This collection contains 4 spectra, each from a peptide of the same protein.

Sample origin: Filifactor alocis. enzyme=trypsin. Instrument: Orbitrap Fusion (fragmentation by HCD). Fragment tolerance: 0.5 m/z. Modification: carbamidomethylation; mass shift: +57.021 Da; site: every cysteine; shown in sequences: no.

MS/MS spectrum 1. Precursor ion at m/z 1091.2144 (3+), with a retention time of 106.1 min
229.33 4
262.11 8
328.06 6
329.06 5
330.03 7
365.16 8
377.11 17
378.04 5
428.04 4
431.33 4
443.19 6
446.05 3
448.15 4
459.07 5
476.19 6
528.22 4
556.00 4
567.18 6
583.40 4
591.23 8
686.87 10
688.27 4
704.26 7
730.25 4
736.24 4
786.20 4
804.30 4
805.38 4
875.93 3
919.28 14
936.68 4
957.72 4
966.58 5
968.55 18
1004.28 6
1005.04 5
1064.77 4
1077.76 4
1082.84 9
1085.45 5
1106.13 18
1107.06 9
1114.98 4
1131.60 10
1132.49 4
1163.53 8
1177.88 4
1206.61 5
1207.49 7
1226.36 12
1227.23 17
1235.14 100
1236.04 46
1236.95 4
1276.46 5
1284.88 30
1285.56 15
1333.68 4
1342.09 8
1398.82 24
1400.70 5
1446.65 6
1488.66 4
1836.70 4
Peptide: FNDVDLVGSNGFAVSFDDAVAPVRVISDFAK (near certain)
Ions assigned: 1235.14 -> y24²⁺ | 1284.88 -> y25²⁺ | 1398.82 -> y27²⁺ | 1106.13 -> y21²⁺ | 968.55 -> y18²⁺ | 377.11 -> b3 | 919.28 -> y17²⁺ | 1226.36 -> y24-H2O²⁺ | 686.87 -> y13²⁺ | 1131.60 -> y10 | 1163.53 -> y22²⁺ | 591.23 -> b5 | 365.16 -> y3 | 262.11 -> b2 | 704.26 -> b6 | 567.18 -> y5 | 476.19 -> b4 | 1206.61 -> y23²⁺ | 378.04 -> b3 iso1 | 448.15 -> a4 | 1132.49 -> y10 iso1 | 1077.76 -> y20²⁺ | 875.93 -> y16²⁺

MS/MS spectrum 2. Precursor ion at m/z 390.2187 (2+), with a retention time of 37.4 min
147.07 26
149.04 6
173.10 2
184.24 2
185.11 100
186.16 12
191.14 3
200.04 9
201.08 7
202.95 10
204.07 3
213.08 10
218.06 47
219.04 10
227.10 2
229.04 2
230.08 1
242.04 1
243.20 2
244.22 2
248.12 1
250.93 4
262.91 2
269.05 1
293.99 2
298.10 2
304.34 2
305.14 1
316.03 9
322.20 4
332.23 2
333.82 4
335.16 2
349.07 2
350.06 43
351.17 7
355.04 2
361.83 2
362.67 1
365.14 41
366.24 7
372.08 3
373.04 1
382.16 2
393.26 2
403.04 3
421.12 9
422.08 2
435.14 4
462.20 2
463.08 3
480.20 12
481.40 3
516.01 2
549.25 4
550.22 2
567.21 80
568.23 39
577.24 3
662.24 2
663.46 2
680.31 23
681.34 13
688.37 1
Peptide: VISDFAK (near certain)
Ions assigned: 185.11 -> a2 | 567.21 -> y5 | 218.06 -> y2 | 365.14 -> y3 | 568.23 -> y5 iso1 | 147.07 -> y1 | 680.31 -> y6 | 681.34 -> y6 iso1 | 480.20 -> y4 | 213.08 -> b2 | 200.04 -> y2-H2O | 366.24 -> y3 iso1 | 549.25 -> y5-H2O | 463.08 -> y4-NH3 | 462.20 -> y4-H2O | 662.24 -> y6-H2O

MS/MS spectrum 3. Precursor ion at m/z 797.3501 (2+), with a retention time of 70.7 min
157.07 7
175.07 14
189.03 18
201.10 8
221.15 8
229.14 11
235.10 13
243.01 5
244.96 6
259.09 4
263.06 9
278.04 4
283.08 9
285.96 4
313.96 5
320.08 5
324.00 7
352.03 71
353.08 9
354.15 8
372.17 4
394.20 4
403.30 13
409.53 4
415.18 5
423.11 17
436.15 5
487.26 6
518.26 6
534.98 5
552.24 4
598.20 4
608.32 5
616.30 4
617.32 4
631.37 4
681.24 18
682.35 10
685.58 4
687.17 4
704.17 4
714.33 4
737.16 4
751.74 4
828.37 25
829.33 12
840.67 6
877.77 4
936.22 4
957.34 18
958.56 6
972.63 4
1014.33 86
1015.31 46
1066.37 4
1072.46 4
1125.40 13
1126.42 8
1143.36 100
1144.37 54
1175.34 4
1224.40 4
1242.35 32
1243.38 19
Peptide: MGYVEGEFYDVER (near certain)
Ions assigned: 1143.36 -> y9 | 1014.33 -> y8 | 352.03 -> b3 | 1144.37 -> y9 iso1 | 1015.31 -> y8 iso1 | 1242.35 -> y10 | 828.37 -> y6 | 1243.38 -> y10 iso1 | 957.34 -> y7 | 189.03 -> b2 | 681.24 -> y5 | 423.11 -> a4 | 175.07 -> y1 | 403.30 -> y3 | 1125.40 -> y9-H2O | 829.33 -> y6 iso1 | 682.35 -> y5 iso1 | 353.08 -> b3 iso1 | 324.00 -> a3 | 157.07 -> y1-H2O | 518.26 -> y4 | 552.24 -> a5 | 1224.40 -> y10-H2O

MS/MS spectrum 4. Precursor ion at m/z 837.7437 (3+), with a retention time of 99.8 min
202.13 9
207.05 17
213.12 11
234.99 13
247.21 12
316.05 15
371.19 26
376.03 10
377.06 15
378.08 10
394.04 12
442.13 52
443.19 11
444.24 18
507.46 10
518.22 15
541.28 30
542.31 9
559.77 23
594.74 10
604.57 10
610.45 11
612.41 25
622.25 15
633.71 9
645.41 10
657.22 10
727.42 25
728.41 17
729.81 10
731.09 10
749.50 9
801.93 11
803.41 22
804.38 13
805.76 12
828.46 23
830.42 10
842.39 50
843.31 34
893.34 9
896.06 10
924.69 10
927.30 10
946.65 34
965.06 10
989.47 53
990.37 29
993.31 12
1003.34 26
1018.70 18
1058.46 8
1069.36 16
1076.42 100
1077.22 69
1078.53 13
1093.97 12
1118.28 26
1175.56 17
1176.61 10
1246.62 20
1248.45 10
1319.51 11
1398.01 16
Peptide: FNDVDLVGSNGFAVSFDDAVAPVR (near certain)
Ions assigned: 1076.42 -> y10 | 1077.22 -> y10 iso1 | 989.47 -> y9 | 442.13 -> y4 | 842.39 -> y8 | 843.31 -> y8 iso1 | 541.28 -> y5 | 990.37 -> y9 iso1 | 371.19 -> y3 | 612.41 -> y6 | 727.42 -> y7 | 803.41 -> b7 | 1246.62 -> y12 | 1018.70 -> y20²⁺ | 1175.56 -> y11 | 377.06 -> b3 | 804.38 -> b7 iso1 | 443.19 -> y4 iso1 | 1176.61 -> y11 iso1 | 633.71 -> b12²⁺ | 893.34 -> b17²⁺ | 542.31 -> y5 iso1 | 1058.46 -> y10-H2O

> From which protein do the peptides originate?
Large ribosomal subunit protein uL10 (rplJ, D6GQ78).

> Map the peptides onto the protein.
FNDVDLVGSNGFAVSFDDAVAPVR (73-96), FNDVDLVGSNGFAVSFDDAVAPVRVISDFAK (73-103), VISDFAK (97-103), MGYVEGEFYDVER (112-124).

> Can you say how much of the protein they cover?
Sequence coverage: 44/171 residues, 26%.